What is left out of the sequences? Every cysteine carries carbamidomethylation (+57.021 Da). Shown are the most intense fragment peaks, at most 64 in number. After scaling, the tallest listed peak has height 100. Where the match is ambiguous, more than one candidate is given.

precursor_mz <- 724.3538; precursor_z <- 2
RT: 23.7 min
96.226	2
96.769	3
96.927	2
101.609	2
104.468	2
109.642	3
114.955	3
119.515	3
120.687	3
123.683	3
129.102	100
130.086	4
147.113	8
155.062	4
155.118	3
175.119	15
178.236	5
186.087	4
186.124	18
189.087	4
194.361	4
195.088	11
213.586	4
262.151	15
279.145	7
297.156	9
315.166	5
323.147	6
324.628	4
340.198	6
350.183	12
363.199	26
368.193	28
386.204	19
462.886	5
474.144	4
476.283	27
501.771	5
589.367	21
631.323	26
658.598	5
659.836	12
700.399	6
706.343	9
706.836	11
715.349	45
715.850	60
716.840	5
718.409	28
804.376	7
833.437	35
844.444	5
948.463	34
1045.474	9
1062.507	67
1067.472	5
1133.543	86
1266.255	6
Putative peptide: EGKANDDEILTSR (99%)
Chemical formula: C58H98N18O25; Bond coverage: 12 of 12; Source protein: Polyribonucleotide nucleotidyltransferase (pnp, A0A2G9IGZ6); Species: Prevotella intermedia; Observed mass: 1446.693 Da; Order not shown by the fragments: none
Peak labels:
175.119  y1
186.087  internal-AN
186.124  internal-GK
189.087  internal-TS
262.151  y2
297.156  b3-H2O
315.166  b3
363.199  y3
368.193  b4-H2O
386.204  b4
474.144  internal-NDDE
476.283  y4
589.367  y5
631.323  y11++
659.836  y12++
700.399  y6-H2O
715.349  p-H2O++
715.850  p-H2O++ 13C
718.409  y6
833.437  y7
948.463  y8
1045.474  y9-NH3
1062.507  y9
1133.543  y10

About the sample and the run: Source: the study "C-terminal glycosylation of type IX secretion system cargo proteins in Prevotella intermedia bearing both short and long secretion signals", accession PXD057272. The material is from Prevotella intermedia ATCC 25611 = DSM 20706. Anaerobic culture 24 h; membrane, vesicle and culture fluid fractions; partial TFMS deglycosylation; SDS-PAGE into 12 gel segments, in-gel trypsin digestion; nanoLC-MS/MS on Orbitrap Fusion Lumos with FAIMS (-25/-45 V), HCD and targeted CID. The sample: strain: ATCC 25611; medium: brain-heart infusion and tryptic soy broth with hemin, vitamin K and cysteine; time: 24 h growth. Proteins were subjected to digestion with trypsin. The peptides were measured on Orbitrap Fusion Lumos.